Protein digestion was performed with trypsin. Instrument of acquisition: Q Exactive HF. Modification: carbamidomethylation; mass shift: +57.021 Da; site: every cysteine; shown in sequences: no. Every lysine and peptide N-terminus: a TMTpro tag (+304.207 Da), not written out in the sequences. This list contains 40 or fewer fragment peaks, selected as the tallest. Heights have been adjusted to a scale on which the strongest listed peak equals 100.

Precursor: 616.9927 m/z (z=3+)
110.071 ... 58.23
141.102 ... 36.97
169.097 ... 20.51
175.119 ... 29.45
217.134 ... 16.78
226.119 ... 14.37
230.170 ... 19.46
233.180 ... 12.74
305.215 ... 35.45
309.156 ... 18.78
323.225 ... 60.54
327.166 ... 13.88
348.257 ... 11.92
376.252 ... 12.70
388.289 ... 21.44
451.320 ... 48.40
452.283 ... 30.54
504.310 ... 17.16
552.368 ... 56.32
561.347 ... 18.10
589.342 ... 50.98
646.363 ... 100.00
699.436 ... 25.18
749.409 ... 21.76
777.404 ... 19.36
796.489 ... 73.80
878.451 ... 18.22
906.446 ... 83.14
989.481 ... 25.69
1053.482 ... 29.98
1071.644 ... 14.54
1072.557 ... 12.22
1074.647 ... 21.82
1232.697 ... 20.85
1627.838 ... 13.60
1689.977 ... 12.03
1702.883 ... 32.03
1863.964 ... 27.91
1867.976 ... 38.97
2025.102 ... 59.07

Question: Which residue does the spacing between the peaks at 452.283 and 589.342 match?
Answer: The gap amounts to 137.059; the matching residue is histidine (H) at residue mass 137.059.

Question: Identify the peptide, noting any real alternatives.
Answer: FHGMEM[+15.9949]PFTK (prob. 99%)

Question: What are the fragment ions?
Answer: y1 at 451.320 | y2 at 552.368 | y3 at 699.436 | y4 at 796.489 | y6 at 1072.557 | b1 at 452.283 | b2 at 589.342 | b3 at 646.363 | b4 at 777.404 | b5 at 906.446 | b6 at 1053.482 | b6-CH4SO at 989.481 | a2 at 561.347 | a4 at 749.409 | a5 at 878.451 | imm. H at 110.071 | whole tag at 305.215

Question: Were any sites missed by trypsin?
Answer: Zero.

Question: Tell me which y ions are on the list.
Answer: y1, y2, y3, y4 and y6.